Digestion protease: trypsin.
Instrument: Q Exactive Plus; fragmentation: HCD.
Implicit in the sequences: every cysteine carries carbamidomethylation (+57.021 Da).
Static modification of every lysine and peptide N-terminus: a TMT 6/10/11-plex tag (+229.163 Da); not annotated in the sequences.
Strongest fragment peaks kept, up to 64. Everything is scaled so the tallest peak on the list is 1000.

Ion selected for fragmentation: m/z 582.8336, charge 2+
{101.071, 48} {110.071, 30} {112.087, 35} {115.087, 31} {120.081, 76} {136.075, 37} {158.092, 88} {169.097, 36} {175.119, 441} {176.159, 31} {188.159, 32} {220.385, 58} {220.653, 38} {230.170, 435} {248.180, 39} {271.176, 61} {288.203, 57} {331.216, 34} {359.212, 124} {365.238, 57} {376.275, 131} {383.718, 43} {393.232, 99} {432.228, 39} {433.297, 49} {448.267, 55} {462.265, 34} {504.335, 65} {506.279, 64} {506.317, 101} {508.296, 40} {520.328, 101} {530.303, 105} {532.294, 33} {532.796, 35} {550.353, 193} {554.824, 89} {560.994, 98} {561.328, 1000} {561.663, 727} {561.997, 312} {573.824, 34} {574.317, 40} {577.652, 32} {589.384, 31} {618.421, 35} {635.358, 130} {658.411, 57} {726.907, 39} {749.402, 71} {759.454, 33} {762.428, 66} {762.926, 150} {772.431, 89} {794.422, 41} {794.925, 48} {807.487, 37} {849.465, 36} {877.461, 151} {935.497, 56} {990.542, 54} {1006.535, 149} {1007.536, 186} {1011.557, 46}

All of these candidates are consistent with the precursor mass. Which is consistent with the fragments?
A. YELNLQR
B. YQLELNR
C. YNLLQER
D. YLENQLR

Result: D, YLENQLR. b and y ions that find a matching peak: 7 for A, 4 for B, 5 for C and 10 for D.

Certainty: 98%
Peaks accounted for: 101.071 Imm-Q; 112.087 Imm-R-NH3; 136.075 Imm-Y; 158.092 y1-NH3; 175.119 y1; 230.170 tag ion; 271.176 y2-NH3; 288.203 y2; 365.238 a1; 393.232 b1; 506.317 b2; 530.303 y4; 573.824 precursor-H2O^2; 574.317 precursor-NH3^2; 635.358 b3; 749.402 b4; 772.431 y6; 849.465 a5; 877.461 b5; 990.542 b6